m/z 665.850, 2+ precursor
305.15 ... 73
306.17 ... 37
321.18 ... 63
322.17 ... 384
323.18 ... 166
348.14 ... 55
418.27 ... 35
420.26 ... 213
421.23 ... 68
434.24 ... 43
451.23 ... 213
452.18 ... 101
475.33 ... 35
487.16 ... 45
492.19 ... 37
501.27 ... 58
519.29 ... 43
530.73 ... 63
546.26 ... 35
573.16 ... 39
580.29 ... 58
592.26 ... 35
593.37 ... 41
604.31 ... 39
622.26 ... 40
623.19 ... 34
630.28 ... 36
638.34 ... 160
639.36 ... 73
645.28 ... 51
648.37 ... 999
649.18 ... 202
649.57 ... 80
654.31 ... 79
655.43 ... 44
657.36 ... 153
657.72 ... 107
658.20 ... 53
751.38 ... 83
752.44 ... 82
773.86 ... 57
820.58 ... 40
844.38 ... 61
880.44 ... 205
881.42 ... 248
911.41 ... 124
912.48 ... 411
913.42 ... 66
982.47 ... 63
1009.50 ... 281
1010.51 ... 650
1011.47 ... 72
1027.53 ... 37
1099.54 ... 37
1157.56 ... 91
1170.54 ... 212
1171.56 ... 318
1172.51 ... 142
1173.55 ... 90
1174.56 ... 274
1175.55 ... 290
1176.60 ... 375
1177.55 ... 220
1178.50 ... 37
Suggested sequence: [TMTpro]-DAFLEEFR
Estimated probability: 0.95
Theoretical neutral mass: 1329.6890 Da
Bond coverage: 5 of 7
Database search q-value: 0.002
From protein: Fanconi anemia group G protein (FANCG, O15287)
Species: Homo sapiens
Measured neutral mass: 1329.685 Da
Residues the ladder does not order: A2-F3, F7-R8
Marked peaks: y2 322.17, y3 451.23, y4 580.29, y7 911.41, b1 420.26, b3 638.34, b4 751.38, b5 880.44, b6 1009.50, y2-NH3 305.15, y3-NH3 434.24, b1 13C 421.23, b3 13C 639.36

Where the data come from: Source species: Homo sapiens. The digestion used trypsin. The technique used to fragment the peptides was CID. Expect fragment mass errors of up to 0.5 m/z.